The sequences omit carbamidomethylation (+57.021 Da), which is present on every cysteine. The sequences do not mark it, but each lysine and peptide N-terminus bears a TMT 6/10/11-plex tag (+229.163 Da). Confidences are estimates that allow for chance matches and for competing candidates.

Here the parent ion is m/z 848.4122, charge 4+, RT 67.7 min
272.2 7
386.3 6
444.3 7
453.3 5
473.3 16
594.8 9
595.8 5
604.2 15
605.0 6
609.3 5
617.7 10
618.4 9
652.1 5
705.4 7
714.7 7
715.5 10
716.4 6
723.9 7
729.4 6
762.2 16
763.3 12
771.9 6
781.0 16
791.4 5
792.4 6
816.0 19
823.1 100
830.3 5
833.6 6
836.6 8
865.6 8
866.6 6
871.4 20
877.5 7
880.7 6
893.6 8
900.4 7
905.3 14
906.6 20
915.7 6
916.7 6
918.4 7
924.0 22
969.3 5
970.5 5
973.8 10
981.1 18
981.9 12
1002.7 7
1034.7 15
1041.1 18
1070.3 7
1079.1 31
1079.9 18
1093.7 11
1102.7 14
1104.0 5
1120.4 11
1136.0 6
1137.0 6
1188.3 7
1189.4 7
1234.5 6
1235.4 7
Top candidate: SM[+15.9949]LQSLSQNPDLAAQMQNPDTLSAMSNPR - 99%
Chemical formula: C136[13C]4H233N40[15N]O50S3 | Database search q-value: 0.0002
Matched peaks:
m/z 1079.1: y20²⁺
m/z 906.6: b15-H2O²⁺
m/z 816.0: b13²⁺
m/z 981.1: b16²⁺
m/z 473.3: y4
m/z 762.2: y7
m/z 604.2: y5
m/z 905.3: b6
m/z 1120.4: b8
m/z 617.7: b9²⁺
m/z 594.8: y11²⁺
m/z 705.4: b4
m/z 272.2: y2
m/z 1136.0: y21²⁺
m/z 605.0: y5 M+1
m/z 792.4: b5
m/z 880.7: y16²⁺
m/z 1234.5: b9

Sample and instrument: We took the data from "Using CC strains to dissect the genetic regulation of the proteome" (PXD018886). Material from Mus musculus was analysed. The sample: material: liver; strain: Collaborative Cross inbred strains (mixed); mixed: 10 Collaborative Cross mice of both sexes plus pooled reference channel. For digestion, trypsin was used. The peptide ions were fragmented by CID; the mass spectrometer was Orbitrap Fusion Lumos. Expect fragment mass errors of up to 0.5 m/z.